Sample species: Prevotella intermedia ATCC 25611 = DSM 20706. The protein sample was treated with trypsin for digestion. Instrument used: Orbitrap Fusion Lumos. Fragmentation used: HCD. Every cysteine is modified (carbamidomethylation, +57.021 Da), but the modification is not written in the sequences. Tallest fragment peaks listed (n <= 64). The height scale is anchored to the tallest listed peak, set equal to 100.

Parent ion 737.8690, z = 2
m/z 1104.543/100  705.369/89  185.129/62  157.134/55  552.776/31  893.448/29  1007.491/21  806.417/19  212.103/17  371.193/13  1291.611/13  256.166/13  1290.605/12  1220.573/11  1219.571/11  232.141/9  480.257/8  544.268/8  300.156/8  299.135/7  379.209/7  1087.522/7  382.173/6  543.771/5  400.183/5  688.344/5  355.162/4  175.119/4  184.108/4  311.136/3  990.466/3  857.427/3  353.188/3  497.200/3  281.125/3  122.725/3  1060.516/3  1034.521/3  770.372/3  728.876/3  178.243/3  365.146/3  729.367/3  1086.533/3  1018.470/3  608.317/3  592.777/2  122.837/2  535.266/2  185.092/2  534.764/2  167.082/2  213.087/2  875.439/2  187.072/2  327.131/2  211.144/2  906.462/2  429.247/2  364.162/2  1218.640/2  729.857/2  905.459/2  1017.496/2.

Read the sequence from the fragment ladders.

Converting the precursor at m/z 737.8690 (2+) to neutral mass gives 1473.723 Da.

y ladder (C-terminus first), start = water + proton (19.018):
y1 175.119: +156.101 = R
y2 232.141: +57.022 = G
y3 379.209: +147.068 = F
y4 480.257: +101.048 = T
y5 608.317: +128.060 = Q
y6 705.369: +97.052 = P
y7 806.417: +101.048 = T
y8 893.448: +87.031 = S
y9 1007.491: +114.043 = N
y10 1104.543: +97.052 = P
y11 1219.571: +115.028 = D
y12 1290.605: +71.034 = A
From the final y ion to the whole peptide (MH+): 184.13 = a gap that fits A + L/I (order open)

b ions in order from the N-terminus, measured from a proton (1.007):
b2 185.129: +184.122 = a gap that fits A + L/I (order open)
b3 256.166: +71.037 = A
b4 371.193: +115.027 = D
b 770.372: +399.179 = a gap, left open

Reading, N- to C-terminus: <184.122>ADPNSTPQTFGR (unresolved stretches are given as masses).

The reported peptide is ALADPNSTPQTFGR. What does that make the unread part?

184.122 = AL (calculated 184.121)
Peptide mass: 1473.721 Da (calculated).

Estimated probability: 99%
Assigned peaks:
* 157.134 = a2
* 175.119 = y1
* 184.108 = internal PN-CO
* 185.092 = internal DP-CO
* 185.129 = b2
* 187.072 = internal AD
* 212.103 = internal PN
* 213.087 = internal DP
* 232.141 = y2
* 256.166 = b3
* 281.125 = internal PNS-H2O
* 299.135 = internal PNS
* 300.156 = internal LAD
* 327.131 = internal DPN
* 371.193 = b4
* 379.209 = y3
* 400.183 = internal PNST
* 480.257 = y4
* 543.771 = y10-H2O²⁺
* 544.268 = y10-NH3²⁺
* 552.776 = y10²⁺
* 608.317 = y5
* 688.344 = y6-NH3
* 705.369 = y6
* 770.372 = b8
* 806.417 = y7
* 875.439 = y8-H2O
* 893.448 = y8
* 990.466 = y9-NH3
* 1007.491 = y9
* 1086.533 = y10-H2O
* 1087.522 = y10-NH3
* 1104.543 = y10
* 1219.571 = y11
* 1220.573 = y11 isotope
* 1290.605 = y12
* 1291.611 = y12 isotope